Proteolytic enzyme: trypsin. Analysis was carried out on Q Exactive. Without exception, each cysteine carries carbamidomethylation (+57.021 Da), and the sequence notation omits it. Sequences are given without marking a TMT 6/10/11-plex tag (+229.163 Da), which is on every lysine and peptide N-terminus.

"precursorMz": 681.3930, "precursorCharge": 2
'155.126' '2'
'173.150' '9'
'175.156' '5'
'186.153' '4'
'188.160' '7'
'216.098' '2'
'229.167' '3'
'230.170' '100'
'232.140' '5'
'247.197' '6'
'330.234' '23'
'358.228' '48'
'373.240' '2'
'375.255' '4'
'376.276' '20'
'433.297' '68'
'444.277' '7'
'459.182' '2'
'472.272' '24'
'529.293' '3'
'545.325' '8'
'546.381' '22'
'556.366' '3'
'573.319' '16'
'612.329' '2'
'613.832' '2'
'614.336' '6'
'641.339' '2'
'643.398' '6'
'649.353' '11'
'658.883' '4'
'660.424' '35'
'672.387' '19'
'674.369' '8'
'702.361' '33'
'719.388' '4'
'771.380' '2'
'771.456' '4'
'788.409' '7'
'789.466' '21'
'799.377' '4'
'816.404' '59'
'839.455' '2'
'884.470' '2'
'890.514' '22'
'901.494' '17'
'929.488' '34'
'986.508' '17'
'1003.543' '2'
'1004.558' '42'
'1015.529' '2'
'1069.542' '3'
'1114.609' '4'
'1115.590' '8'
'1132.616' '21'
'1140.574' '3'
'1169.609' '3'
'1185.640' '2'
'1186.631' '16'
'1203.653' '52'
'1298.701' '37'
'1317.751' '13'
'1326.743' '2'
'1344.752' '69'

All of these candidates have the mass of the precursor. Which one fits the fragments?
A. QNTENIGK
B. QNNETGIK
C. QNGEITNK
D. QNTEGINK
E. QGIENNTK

A = QNTENIGK.

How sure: high, 99%
Peaks accounted for: internal NT at 216.098; whole tag at 230.170; a1+ at 330.234; b1+ at 358.228; y1+ at 376.276; y2+ at 433.297; a2+ at 444.277; internal NTEN at 459.182; b2+ at 472.272; a3+ at 545.325; y3+ at 546.381; b3+ at 573.319; y4-NH3+ at 643.398; y4+ at 660.424; precursor-H2O++ at 672.387; a4+ at 674.369; b4+ at 702.361; y5-H2O+ at 771.456; a5+ at 788.409; y5+ at 789.466; b5-NH3+ at 799.377; b5+ at 816.404; y6+ at 890.514; a6+ at 901.494; b6+ at 929.488; b7+ at 986.508; y7+ at 1004.558